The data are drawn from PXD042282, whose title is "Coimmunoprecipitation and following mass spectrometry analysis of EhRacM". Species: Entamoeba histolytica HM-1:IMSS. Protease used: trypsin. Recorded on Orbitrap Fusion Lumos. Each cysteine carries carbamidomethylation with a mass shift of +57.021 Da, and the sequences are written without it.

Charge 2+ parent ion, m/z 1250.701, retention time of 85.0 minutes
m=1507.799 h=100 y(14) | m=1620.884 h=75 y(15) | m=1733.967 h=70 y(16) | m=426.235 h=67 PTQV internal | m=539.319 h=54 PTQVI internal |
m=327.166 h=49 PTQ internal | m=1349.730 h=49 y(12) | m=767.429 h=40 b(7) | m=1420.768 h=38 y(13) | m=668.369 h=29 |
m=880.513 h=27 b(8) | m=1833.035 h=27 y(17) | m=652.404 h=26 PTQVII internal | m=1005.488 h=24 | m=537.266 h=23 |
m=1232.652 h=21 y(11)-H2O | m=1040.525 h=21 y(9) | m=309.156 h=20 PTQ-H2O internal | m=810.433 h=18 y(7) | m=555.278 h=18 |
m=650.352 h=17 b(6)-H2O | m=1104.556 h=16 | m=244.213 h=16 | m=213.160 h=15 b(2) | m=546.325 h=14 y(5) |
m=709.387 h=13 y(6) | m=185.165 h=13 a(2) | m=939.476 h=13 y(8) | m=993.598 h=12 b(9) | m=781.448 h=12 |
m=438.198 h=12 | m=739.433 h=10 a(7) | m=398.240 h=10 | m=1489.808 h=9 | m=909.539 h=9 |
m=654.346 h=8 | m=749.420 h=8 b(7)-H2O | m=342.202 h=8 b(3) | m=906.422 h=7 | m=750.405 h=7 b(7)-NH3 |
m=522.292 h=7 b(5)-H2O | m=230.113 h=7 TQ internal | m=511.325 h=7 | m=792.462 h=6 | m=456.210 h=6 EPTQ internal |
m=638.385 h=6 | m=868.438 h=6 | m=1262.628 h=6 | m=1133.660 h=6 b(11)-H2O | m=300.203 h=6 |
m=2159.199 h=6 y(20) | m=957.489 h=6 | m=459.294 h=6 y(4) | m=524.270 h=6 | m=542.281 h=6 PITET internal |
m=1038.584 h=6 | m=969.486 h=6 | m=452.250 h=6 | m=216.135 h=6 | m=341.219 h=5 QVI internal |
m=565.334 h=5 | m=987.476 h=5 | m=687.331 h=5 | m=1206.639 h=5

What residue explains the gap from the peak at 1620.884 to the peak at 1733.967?
Delta = 113.083; match: leucine or isoleucine (L/I) (residue mass 113.084).

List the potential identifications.
LVEPTQVIISAVPITETYSNVVK
Posterior probability: 99%

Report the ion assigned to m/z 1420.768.
The peak at m/z 1420.768 is y(13): the last 13 residues (AVPITETYSNVVK), charge 1+.

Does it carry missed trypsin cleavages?
No missed sites.